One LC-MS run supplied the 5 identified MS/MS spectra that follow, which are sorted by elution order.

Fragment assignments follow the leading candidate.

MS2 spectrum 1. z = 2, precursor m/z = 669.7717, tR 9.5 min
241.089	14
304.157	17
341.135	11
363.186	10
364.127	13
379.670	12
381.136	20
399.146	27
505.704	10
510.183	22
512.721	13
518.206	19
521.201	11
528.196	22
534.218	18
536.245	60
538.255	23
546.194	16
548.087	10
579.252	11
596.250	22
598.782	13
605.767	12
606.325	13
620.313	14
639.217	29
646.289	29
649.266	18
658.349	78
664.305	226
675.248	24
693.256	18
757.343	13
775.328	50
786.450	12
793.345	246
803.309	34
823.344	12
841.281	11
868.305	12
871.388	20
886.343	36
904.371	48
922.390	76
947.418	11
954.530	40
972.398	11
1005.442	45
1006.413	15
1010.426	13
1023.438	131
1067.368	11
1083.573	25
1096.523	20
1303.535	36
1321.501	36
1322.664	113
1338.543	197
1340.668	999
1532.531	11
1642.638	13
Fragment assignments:
304.157  y2 +ER
536.245  y4 +TM
664.305  y5 +Q
793.345  y6 +E
922.390  y7 +E
1023.438  y8 +T
546.194  b5
675.248  b6 +E
803.309  b7 +Q
904.371  b8 +T
646.289  y5-H2O
775.328  y6-H2O
1005.442  y8-H2O
1006.413  y8-NH3
596.250  y10-H2O(2+)
399.146  b4-H2O
528.196  b5-H2O
886.343  b8-H2O
518.206  a5
1338.543  p
Suggested sequence: EGETEEQTMER
Probability correct: 0.99
Precursor mass error: -8.7 ppm

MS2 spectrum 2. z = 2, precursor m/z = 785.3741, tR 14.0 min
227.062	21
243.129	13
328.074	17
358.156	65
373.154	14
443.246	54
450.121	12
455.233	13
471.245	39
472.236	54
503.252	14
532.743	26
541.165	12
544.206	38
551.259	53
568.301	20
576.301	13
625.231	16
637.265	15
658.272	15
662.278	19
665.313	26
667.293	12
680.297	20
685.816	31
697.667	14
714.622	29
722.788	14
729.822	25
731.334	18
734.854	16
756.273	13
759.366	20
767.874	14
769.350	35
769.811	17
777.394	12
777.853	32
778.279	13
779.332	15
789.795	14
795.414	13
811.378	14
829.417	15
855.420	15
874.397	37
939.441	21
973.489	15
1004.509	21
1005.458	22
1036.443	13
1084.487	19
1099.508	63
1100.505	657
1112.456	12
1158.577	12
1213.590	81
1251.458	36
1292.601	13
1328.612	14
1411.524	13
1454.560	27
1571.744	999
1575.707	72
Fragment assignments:
503.252  y4
759.366  y6 +QQ
874.397  y7 +D
1099.508  y9 +PQ
358.156  b3 +IED
471.245  b4 +L
568.301  b5 +P
811.378  b7 +QD
939.441  b8 +Q
443.246  a4
Suggested sequence: IEDLPQDQQEQAR
Probability correct: 0.90
Precursor mass error: -6.0 ppm

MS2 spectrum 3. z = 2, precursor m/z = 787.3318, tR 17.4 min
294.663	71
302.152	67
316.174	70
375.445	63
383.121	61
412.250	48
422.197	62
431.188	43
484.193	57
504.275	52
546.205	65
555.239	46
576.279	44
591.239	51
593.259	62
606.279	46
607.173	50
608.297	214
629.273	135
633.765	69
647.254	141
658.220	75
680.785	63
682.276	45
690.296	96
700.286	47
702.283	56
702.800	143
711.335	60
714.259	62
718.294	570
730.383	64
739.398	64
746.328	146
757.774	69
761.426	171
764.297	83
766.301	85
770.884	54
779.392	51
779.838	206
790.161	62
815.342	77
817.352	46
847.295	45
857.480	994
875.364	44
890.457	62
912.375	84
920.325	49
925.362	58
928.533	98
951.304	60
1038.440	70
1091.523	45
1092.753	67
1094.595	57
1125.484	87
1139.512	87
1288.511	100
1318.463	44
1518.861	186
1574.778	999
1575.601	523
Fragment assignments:
746.328  y6
875.364  y7 +E
1038.440  y8 +Y
1125.484  y9 +S
1288.511  y10 +Y
702.283  y11(2+) +D
431.188  b4-H2O
925.362  b8-H2O
Suggested sequence: AVDYSYEDETEPR
Probability correct: 0.90
Precursor mass error: -5.7 ppm

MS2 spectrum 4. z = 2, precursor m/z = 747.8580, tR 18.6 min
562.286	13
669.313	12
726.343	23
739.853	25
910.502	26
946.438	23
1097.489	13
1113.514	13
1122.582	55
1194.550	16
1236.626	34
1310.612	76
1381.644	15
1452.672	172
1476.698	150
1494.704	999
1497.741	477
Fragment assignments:
910.502  y8
1122.582  y10 +PD
1236.626  y11 +N
Suggested sequence: EENPDHTVVDLAR
Probability correct: 0.90
Precursor mass error: -6.4 ppm

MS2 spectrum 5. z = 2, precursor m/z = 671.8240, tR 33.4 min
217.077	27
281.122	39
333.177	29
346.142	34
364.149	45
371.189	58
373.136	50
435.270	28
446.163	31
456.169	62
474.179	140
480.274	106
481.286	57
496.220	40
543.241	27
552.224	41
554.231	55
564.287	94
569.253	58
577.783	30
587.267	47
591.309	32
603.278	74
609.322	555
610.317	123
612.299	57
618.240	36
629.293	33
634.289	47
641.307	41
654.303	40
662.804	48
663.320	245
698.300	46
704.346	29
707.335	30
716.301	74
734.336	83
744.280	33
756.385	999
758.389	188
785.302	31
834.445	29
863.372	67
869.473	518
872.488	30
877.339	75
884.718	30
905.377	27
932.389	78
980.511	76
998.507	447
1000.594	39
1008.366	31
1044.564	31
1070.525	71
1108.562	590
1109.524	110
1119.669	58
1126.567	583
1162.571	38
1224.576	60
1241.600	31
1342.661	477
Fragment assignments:
480.274  y4
609.322  y5 +E
756.385  y6 +F
869.473  y7 +L
998.507  y8 +E
1126.567  y9 +Q
1241.600  y10 +D
217.077  b2 +TD
474.179  b4 +QE
587.267  b5 +L
734.336  b6 +F
863.372  b7 +E
591.309  y5-H2O
980.511  y8-H2O
1108.562  y9-H2O
1109.524  y9-NH3
1224.576  y10-NH3
612.299  y10-H2O(2+)
456.169  b4-H2O
569.253  b5-H2O
932.389  b8-H2O
663.320  p-NH3(2+)
364.149  int FES
371.189  int QEL
Suggested sequence: TDQELFESFVK
Probability correct: 0.99
Precursor mass error: -8.8 ppm

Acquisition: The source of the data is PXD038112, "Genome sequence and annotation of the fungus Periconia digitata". The sample was taken from Periconia digitata. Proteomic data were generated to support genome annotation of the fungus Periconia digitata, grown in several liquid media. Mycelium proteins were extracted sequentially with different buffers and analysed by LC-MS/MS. Cleavage enzyme: trypsin. The data come from timsTOF Pro.